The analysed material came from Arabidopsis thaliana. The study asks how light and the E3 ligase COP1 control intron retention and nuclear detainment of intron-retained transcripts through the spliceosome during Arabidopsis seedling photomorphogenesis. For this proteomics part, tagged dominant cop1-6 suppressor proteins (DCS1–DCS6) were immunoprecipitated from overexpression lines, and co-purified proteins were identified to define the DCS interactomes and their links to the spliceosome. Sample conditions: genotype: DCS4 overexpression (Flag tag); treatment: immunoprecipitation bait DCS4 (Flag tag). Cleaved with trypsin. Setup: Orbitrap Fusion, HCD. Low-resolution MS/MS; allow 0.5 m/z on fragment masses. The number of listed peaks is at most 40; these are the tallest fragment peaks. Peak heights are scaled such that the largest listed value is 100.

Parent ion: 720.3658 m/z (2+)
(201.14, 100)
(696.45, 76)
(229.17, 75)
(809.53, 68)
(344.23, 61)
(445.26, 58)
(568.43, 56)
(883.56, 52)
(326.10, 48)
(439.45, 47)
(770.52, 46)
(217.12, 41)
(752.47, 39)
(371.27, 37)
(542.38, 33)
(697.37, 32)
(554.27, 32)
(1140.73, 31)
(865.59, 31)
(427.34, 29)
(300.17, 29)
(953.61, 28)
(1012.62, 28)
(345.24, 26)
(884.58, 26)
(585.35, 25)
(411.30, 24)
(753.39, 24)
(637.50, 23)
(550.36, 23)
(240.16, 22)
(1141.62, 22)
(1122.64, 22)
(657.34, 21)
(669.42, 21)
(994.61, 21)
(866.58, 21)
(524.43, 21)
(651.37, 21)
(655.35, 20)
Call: DLDTPDLLEQLPA
How sure: high, 99%
Chemical formula: C63H102N14O24; Monoisotopic mass: 1438.7191 Da; Intensity explained: 56%; Bonds covered: 9 of 12; Observed mass: 1438.717 Da; Order not fixed by the main ion series: D1-L2, L11-A13
Peak labels:
300.17 y3
229.17 b2
344.23 b3
445.26 b4
542.38 b5
657.34 b6
770.52 b7
883.56 b8
1012.62 b9
1140.73 b10
411.30 y4-NH3
427.34 b4-H2O
524.43 b5-H2O
752.47 b7-H2O
865.59 b8-H2O
994.61 b9-H2O
1122.64 b10-H2O
201.14 a2
753.39 b7-H2O M+1
866.58 b8-H2O M+1
884.58 b8 M+1
1141.62 b10 M+1